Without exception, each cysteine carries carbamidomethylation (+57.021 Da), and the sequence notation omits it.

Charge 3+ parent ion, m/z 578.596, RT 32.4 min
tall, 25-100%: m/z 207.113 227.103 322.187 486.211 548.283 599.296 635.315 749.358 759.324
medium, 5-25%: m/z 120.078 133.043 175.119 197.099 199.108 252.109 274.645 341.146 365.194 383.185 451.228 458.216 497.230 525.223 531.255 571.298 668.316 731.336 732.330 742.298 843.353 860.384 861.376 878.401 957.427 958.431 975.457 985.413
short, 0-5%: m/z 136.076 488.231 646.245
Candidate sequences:
1. SFNHICPENSPEFR (prob. 99%)
Formula: C75H108N22O24S
Theoretical neutral mass: 1732.7628 Da
Explained intensity: 91%
Bonds covered: 10 of 13
Source protein: mRNA N(6)-methyladenine demethylase (SMACR_03476, A0A8S8ZQA7)
Position in protein: 65-78
Labelled peaks: {"immonium C(cam)": 133.043, "y1": 175.119, "int. PE-28": 199.108, "a2": 207.113, "int. PE": 227.103, "int. NH": 252.109, "y4^2": 274.645, "y2": 322.187, "int. PEN": 341.146, "int. NHI": 365.194, "y3": 451.228, "a4": 458.216, "b4": 486.211, "y8^2": 488.231, "int. NHIC": 525.223, "y4-17": 531.255, "y4": 548.283, "a5": 571.298, "b5": 599.296, "y5": 635.315, "y6-17": 732.330, "b6-17": 742.298, "y6": 749.358, "b6": 759.324, "y7-18": 860.384, "y7-17": 861.376, "y7": 878.401, "a8": 957.427, "y8-17": 958.431, "y8": 975.457, "b8": 985.413}

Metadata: Sample organism: Sordaria macrospora. Experimental condition: strain: R19027 (wild type); genotype: wild type; genome: PRJNA391581; material: mycelium; time: 7 days; medium: BMM liquid medium; method: trypsin digestion, pH 8. Proteins were digested with trypsin.